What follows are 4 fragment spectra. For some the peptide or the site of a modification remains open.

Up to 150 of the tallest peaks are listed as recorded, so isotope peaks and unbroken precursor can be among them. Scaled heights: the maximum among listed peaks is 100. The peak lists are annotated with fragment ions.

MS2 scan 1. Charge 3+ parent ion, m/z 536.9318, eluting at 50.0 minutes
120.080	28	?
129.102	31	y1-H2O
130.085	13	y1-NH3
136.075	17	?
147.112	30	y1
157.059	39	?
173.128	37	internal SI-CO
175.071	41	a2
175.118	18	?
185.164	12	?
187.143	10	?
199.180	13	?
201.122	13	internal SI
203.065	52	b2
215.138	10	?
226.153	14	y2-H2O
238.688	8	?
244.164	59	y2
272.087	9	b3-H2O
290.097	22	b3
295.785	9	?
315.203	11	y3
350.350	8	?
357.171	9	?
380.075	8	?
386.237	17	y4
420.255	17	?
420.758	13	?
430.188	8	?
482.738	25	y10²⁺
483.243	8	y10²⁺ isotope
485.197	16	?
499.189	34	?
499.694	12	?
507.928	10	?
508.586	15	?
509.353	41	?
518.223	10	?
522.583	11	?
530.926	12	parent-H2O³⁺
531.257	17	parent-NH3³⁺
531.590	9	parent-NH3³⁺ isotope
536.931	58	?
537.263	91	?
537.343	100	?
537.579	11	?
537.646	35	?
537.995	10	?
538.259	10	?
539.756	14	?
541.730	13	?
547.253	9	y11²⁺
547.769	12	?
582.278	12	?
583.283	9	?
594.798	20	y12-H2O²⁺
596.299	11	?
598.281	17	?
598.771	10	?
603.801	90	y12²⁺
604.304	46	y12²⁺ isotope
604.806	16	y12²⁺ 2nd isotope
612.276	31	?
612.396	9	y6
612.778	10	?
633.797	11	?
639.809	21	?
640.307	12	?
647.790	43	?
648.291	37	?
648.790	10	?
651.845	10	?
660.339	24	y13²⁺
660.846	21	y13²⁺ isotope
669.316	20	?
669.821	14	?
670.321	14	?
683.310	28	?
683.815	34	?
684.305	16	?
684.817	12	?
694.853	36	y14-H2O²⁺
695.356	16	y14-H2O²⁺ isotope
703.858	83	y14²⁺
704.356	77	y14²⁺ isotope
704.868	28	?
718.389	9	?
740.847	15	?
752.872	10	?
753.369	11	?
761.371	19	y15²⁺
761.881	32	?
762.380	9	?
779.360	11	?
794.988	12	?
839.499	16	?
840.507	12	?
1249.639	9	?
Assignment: SDSIIEAGGELLAAPK and a calcium ion in place of two protons (+37.947 Da), position not fixed by the fragments [probable]
Source protein: Probable replication factor A 73 kDa subunit (rpa-1, Q19537)

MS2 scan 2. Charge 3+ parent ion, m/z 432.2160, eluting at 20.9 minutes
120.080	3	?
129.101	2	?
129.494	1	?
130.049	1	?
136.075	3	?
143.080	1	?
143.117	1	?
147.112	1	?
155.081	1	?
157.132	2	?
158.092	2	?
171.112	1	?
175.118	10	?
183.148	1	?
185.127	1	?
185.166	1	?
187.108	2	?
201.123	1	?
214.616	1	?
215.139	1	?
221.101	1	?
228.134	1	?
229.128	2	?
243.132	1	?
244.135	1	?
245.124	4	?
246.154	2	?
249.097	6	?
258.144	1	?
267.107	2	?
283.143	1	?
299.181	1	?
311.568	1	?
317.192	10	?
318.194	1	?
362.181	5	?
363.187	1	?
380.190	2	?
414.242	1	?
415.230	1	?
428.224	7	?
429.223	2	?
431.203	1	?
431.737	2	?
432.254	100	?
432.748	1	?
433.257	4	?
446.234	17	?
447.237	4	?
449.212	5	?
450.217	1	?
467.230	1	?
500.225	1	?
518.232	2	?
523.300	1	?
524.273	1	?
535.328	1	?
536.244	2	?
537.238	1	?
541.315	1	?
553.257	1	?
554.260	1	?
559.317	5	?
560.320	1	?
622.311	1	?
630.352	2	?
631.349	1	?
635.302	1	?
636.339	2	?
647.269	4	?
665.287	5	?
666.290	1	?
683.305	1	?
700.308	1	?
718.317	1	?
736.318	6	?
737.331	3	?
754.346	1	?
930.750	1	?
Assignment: no reliable match

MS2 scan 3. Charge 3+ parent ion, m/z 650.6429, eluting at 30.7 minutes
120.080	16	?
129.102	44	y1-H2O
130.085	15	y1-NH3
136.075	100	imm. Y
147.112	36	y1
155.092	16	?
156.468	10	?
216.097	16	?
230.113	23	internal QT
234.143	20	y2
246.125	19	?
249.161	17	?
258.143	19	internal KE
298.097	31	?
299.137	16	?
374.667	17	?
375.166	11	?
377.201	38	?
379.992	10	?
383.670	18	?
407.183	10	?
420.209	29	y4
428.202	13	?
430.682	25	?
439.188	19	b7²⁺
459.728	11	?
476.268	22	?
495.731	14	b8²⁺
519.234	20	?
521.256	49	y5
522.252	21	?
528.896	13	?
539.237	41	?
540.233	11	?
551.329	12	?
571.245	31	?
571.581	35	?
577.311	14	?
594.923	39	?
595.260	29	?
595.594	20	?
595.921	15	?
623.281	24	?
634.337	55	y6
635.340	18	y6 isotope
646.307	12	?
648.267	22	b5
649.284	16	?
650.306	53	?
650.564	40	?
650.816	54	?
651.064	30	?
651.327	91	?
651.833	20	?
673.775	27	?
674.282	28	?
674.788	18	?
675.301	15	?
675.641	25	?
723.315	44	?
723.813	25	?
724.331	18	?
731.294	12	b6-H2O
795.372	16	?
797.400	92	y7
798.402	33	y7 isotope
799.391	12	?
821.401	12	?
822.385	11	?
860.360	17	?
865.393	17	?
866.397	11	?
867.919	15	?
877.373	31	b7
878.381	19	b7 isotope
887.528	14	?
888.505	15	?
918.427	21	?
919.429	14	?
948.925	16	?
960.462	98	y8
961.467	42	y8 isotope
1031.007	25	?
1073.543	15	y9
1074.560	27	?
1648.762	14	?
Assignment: M(ox)KEN(deam)QTQIYYITGESK [likely]; M(ox)KENQ(deam)TQIYYITGESK [unlikely]
Source protein: Heat shock protein 90 (hsp-90, Q18688)

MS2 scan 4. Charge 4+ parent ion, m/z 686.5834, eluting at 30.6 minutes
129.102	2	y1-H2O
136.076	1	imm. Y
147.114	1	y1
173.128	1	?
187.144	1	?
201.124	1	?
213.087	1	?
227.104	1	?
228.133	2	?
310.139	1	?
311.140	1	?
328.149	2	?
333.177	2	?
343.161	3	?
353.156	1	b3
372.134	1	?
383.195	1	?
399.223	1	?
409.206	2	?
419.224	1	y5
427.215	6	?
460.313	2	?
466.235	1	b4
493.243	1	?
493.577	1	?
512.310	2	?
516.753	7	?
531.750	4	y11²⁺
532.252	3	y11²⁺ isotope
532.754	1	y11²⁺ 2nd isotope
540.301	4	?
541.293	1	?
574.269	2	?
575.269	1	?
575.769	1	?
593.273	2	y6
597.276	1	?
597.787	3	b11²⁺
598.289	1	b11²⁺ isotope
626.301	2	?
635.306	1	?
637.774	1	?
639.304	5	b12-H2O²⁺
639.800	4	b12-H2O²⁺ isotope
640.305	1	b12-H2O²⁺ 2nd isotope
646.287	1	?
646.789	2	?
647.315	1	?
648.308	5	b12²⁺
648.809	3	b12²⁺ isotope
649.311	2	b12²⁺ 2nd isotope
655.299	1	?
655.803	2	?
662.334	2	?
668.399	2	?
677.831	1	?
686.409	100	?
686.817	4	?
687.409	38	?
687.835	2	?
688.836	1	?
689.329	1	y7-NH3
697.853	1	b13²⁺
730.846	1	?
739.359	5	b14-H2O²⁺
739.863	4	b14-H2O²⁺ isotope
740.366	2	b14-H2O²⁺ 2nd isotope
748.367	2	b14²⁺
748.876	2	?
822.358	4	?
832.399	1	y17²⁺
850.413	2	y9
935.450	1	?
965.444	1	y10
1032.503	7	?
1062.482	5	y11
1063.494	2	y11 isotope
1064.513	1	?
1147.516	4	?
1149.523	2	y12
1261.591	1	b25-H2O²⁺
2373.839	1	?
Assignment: TNHIGHTGYVNTVTVSPDGSLC(pam)ASGGK [likely]

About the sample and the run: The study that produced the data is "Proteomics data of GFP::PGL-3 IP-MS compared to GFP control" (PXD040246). The sample under study is from Caenorhabditis elegans. The sample: material: embryos; treatment: heat stress (26 °C); extract: GFP-Trap immunoprecipitation. Protein digestion was performed with trypsin. Which instrument and fragmentation? Orbitrap Exploris 480 and HCD.